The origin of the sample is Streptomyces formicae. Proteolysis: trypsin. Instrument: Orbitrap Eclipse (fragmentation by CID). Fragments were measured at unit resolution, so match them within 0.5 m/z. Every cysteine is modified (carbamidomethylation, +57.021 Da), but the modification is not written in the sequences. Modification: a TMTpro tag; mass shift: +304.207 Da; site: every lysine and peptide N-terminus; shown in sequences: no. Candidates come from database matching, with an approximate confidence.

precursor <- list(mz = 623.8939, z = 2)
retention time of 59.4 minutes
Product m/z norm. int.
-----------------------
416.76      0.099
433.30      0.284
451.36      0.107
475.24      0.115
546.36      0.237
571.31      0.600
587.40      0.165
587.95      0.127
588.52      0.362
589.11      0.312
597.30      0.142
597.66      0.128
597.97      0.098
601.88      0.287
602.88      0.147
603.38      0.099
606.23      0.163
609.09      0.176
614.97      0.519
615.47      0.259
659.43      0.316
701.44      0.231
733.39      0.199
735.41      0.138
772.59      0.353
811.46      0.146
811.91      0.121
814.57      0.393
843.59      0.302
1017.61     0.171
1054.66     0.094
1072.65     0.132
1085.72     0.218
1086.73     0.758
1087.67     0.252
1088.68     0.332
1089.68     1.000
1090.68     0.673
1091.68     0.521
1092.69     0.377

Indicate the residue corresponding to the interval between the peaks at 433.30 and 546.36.
For a gap of 113.06, the match is leucine or isoleucine (L/I), with residue mass 113.08.

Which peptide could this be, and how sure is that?
QIIIATQR
Assignment confidence: almost certain

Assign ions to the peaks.
- 475.24: y4
- 588.52: y5 +I
- 701.44: y6 +I
- 814.57: y7 +I
- 433.30: b1 +Q
- 546.36: b2 +I
- 659.43: b3 +I
- 772.59: b4 +I
- 843.59: b5 +A
- 1072.65: b7 +TQ
- 1054.66: b7-H2O
- 614.97: precursor-H2O^2

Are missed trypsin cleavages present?
Zero missed sites.

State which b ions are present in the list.
b1, b2, b3, b4, b5 and b7.